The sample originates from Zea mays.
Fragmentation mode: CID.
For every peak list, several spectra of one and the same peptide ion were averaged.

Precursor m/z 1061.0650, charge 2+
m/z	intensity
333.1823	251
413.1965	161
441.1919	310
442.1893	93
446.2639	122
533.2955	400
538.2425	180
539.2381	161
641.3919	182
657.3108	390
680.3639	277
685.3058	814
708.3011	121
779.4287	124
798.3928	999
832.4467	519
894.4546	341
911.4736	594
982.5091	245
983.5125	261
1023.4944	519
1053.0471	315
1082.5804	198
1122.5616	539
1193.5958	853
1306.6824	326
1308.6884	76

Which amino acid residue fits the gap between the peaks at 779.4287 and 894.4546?
gap=115.0259; residue=aspartate (D); residue mass=115.0269

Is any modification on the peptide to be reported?
Nope.

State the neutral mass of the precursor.
2120.115 Da, where the mass equals 2 times (m/z − 1.00728).

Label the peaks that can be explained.
333.1823 y3 +TGR, 446.2639 y4 +I, 533.2955 y5 +S, 680.3639 y6 +F, 779.4287 y7 +V, 894.4546 y8 +D, 1023.4944 y9 +E, 1122.5616 y10 +V, 1193.5958 y11 +A, 1306.6824 y12 +L, 832.4467 y15^2 +PFL, 441.1919 b4-NH3, 538.2425 b5-NH3, 685.3058 b6-NH3, 798.3928 b7-NH3, 911.4736 b8-NH3, 982.5091 b9-NH3, 641.3919 int. PFLLAV, 442.1893 b4-NH3 13C, 983.5125 b9-NH3 13C

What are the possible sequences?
{"QTDLPFLLAVEDVFSITGR": "confident, 99%"}

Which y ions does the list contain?
y3, y4, y5, y6, y7, y8, y9, y10, y11, y12 and y15.

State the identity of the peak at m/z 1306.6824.
Identity of m/z 1306.6824: y12 - the last 12 residues (LAVEDVFSITGR), charge 1+.

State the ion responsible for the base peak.
The ion b7-NH3 accounts for m/z 798.3928: the first 7 residues (QTDLPFL), charge 1+ after loss of ammonia.